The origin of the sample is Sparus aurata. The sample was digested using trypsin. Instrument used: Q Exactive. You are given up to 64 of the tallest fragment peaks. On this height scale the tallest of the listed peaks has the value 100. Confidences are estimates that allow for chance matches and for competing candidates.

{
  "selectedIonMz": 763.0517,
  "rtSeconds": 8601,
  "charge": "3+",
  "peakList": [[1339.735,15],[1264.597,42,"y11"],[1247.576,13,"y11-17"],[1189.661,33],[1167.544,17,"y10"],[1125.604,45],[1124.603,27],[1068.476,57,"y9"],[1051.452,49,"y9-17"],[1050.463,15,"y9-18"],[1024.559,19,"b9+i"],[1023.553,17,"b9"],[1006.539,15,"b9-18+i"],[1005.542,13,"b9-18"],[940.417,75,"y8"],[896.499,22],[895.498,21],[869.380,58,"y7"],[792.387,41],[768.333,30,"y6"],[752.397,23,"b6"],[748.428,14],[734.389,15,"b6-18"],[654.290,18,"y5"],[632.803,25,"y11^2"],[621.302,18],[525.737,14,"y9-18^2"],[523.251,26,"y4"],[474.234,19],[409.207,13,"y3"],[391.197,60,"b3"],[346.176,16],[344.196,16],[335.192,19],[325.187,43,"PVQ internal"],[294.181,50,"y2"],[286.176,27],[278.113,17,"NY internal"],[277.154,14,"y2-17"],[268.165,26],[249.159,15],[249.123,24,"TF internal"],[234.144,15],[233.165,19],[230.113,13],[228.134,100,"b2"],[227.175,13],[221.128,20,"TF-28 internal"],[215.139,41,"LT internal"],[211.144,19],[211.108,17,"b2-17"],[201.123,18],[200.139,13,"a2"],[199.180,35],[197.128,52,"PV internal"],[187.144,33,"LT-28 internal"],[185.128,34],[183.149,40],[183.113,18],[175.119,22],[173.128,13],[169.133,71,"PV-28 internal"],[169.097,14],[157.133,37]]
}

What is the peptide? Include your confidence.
{"INYLTFIGTPVQATNMNDFK": "very strong, 99%"}

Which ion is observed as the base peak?
You are looking at b2 at m/z 228.134, which corresponds to the first 2 residues (IN), charge 1+.

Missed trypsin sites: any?
Zero.

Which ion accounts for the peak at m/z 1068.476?
For m/z 1068.476, the assignment is y9: the last 9 residues (QATNMNDFK), charge 1+.

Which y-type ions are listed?
y2, y3, y4, y5, y6, y7, y8, y9, y10 and y11.